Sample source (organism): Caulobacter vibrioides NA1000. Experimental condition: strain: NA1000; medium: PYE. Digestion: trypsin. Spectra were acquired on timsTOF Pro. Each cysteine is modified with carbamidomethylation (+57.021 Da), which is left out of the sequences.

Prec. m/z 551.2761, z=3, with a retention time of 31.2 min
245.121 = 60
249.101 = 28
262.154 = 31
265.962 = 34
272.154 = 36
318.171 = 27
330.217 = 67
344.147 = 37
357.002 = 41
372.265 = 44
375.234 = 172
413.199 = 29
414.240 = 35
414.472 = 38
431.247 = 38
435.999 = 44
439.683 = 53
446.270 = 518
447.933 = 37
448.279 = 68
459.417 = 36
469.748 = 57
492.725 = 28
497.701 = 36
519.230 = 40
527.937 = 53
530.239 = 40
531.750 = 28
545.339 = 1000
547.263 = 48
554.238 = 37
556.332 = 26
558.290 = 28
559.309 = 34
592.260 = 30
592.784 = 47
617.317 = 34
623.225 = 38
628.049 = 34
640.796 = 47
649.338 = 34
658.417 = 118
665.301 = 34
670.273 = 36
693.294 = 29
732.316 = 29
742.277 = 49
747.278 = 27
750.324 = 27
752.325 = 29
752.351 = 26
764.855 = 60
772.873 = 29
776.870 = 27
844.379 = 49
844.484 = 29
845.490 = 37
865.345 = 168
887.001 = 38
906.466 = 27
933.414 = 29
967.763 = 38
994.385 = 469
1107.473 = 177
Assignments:
y2 262.154
y3 375.234
y4 446.270
y5 545.339
y6 658.417
b5 530.239
b6 693.294
b7 750.324
b8 865.345
b9 994.385
b9^2 497.701
b10 1107.473
b10^2 554.238
y2-NH3 245.121
b7-H2O 732.316
a6 665.301
Best match: FSHTGYGDEIVAISR
Certainty: 0.99
Mods: none
Precursor error: +3.8 ppm
Share of listed intensity explained: 62%
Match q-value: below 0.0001
Observed mass: 1650.806 Da
Order taken from the database: F1-G5, S14-R15